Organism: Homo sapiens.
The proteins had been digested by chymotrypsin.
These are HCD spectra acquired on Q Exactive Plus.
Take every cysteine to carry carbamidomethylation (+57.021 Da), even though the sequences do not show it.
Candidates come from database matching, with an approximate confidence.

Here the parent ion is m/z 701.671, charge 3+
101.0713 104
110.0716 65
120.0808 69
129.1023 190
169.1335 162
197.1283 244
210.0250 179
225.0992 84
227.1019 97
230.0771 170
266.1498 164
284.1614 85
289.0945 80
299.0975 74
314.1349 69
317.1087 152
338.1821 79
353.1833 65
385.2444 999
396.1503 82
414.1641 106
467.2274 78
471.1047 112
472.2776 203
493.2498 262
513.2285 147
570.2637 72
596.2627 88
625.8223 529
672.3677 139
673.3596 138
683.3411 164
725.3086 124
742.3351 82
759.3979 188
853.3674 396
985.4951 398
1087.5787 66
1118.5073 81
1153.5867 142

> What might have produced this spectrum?
SHLEEEQPPAPESPESRAL, 0.99

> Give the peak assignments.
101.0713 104 Q immonium
110.0716 65 H immonium
120.0808 69 ?
129.1023 190 ?
169.1335 162 ?
197.1283 244 ?
210.0250 179 ?
225.0992 84 b2
227.1019 97 ?
230.0771 170 ?
266.1498 164 int(PPA)
284.1614 85 ?
289.0945 80 ?
299.0975 74 ?
314.1349 69 int(PES)
317.1087 152 ?
338.1821 79 b3
353.1833 65 ?
385.2444 999 ?
396.1503 82 ?
414.1641 106 ?
467.2274 78 b4
471.1047 112 ?
472.2776 203 ?
493.2498 262 y9^2
513.2285 147 ?
570.2637 72 ?
596.2627 88 b5
625.8223 529 y12^2
672.3677 139 y6
673.3596 138 ?
683.3411 164 ?
725.3086 124 b6
742.3351 82 ?
759.3979 188 y7
853.3674 396 b7
985.4951 398 y9
1087.5787 66 ?
1118.5073 81 b10
1153.5867 142 y11